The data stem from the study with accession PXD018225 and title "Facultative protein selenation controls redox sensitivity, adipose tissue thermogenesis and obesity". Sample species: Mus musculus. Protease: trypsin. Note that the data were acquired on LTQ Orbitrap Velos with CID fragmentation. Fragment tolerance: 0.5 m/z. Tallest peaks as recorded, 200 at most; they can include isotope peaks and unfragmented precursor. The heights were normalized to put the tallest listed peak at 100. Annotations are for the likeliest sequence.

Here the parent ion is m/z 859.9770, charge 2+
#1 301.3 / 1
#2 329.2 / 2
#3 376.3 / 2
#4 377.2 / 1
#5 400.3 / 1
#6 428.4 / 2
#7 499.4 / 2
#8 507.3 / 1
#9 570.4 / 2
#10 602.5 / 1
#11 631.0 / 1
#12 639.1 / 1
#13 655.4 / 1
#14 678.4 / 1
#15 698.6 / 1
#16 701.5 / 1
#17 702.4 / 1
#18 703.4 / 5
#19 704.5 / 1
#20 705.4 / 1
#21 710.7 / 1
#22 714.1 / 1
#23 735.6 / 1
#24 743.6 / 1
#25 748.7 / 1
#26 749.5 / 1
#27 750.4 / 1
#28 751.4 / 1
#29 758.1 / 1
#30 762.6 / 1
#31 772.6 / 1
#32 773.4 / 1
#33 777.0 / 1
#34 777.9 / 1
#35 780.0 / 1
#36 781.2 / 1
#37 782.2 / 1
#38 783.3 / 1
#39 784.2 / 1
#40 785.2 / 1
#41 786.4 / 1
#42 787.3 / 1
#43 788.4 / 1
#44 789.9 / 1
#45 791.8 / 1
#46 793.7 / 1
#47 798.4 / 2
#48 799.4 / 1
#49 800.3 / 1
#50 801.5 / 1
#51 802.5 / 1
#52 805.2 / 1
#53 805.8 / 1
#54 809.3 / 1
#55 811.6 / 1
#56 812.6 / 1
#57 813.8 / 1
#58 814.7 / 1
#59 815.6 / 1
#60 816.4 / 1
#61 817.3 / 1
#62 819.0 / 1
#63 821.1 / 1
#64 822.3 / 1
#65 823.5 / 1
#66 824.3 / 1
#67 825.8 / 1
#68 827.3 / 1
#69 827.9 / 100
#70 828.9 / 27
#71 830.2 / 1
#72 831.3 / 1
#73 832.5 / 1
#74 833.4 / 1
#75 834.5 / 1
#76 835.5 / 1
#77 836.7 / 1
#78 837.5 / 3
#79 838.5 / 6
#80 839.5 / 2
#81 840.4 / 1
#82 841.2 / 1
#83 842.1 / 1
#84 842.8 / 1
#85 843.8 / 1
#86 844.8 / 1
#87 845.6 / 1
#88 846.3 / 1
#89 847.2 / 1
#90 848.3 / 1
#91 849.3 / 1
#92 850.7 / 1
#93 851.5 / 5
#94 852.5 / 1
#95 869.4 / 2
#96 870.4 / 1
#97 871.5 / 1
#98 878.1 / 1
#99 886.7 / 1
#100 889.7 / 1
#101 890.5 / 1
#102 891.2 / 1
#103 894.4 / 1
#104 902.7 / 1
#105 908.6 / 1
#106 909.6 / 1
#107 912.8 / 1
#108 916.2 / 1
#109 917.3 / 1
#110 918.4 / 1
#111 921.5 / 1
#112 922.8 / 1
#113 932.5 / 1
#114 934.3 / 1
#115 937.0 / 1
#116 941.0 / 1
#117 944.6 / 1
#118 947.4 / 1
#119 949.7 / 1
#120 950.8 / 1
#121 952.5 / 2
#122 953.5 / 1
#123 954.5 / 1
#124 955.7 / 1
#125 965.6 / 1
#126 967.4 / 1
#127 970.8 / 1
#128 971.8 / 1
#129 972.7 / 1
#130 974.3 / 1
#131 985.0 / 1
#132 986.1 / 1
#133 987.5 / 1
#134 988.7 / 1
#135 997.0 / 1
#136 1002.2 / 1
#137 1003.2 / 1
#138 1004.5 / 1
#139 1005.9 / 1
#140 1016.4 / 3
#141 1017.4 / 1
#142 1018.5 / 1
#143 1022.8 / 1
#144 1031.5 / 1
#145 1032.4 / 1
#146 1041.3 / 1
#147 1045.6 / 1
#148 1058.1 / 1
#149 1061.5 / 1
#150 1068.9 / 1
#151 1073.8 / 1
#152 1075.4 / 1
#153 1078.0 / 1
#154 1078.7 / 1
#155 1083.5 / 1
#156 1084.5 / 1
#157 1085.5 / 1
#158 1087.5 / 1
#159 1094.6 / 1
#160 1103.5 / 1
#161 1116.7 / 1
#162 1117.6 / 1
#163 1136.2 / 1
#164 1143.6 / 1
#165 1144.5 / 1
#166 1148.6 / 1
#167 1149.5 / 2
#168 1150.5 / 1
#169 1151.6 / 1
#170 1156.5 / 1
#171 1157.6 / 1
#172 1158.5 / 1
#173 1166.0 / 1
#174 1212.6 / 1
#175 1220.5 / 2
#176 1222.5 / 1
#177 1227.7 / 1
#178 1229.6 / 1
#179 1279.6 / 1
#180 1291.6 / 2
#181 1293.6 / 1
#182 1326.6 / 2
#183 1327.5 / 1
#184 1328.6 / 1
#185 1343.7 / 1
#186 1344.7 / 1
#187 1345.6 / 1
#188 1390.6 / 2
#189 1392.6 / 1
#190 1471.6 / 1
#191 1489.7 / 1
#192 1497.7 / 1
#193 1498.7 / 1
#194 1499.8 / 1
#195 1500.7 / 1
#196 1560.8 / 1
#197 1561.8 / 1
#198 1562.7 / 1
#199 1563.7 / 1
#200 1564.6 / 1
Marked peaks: 703.4 y4 | 1291.6 y9 | 1390.6 y10 | 570.4 b4 | 1016.4 b7 | 704.5 y4 isotope | 1017.4 b7 isotope
Hits:
1. (tmt)-VVAAC(nem)AM(ox)PVMK(tmt) (firm)
Calculated monoisotopic mass: 1717.9335 Da
Mass error: +3.5 ppm
Matched intensity: 6%
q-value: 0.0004
Protein: NADH-ubiquinone oxidoreductase 75 kDa subunit, mitochondrial (Ndufs1, Q91VD9)
Precursor neutral mass: 1717.939 Da
Order taken from the database: C5-M7, P8-K11